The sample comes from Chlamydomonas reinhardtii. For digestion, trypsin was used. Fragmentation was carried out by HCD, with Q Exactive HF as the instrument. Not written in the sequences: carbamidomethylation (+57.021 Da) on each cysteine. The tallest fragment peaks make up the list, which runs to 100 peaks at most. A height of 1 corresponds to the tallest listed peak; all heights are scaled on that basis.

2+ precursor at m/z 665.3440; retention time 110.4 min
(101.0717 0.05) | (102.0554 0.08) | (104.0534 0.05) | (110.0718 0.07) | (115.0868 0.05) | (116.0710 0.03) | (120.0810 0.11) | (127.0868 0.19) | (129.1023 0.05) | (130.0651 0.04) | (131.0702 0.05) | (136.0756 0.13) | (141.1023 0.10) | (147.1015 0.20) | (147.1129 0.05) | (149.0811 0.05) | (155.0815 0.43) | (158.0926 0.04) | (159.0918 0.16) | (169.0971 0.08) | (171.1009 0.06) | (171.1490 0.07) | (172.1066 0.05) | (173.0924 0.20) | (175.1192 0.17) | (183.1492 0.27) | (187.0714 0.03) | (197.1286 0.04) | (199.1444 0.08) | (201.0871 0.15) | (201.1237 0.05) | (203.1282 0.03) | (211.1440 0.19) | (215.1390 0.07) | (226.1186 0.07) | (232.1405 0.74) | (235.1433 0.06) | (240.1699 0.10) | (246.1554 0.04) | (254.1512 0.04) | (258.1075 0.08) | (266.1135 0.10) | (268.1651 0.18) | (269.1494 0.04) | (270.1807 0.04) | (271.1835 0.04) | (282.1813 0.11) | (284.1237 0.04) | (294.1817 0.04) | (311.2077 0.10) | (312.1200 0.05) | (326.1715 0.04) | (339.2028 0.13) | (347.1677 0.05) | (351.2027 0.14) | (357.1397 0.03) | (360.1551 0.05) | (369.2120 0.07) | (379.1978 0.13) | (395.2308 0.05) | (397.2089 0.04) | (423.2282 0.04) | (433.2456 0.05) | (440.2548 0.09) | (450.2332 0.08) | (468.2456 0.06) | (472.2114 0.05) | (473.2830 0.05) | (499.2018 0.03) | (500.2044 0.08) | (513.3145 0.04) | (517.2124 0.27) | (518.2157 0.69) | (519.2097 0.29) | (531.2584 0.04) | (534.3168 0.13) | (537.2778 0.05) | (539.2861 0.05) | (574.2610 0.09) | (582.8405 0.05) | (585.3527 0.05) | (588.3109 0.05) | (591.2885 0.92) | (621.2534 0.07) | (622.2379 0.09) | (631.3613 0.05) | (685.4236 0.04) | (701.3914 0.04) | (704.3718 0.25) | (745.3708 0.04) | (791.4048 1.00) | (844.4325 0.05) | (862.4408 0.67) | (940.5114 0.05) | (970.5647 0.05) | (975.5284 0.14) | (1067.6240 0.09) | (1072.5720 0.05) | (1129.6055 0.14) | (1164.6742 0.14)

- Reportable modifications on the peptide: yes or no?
  No.

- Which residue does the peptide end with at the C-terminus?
  Arginine, written R.

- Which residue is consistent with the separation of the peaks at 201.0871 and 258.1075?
  gap=57.0204; residue=glycine (G); residue mass=57.0215

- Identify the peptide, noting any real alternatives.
  AEGPLASLPFDGR
Confidence: 99%

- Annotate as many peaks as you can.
  175.1192 = y1, 232.1405 = y2, 347.1677 = y3, 591.2885 = y5, 704.3718 = y6, 791.4048 = y7, 862.4408 = y8, 975.5284 = y9, 1072.5720 = y10, 1129.6055 = y11, 201.0871 = b2, 258.1075 = b3, 468.2456 = b5, 539.2861 = b6, 158.0926 = y1-NH3, 574.2610 = y5-NH3, 844.4325 = y8-H2O, 450.2332 = b5-H2O, 173.0924 = a2, 127.0868 = internal-GP-CO, 155.0815 = internal-GP, 183.1492 = internal-PL-CO, 187.0714 = internal-EG, 201.1237 = internal-SL, 211.1440 = internal-PL, 266.1135 = internal-EGP-H2O, 268.1651 = internal-GPL, 282.1813 = internal-PLA, 284.1237 = internal-EGP, 339.2028 = internal-GPLA, 360.1551 = internal-PFD, 369.2120 = internal-PLAS, 397.2089 = internal-EGPL, 102.0554 = immonium E, 120.0810 = immonium F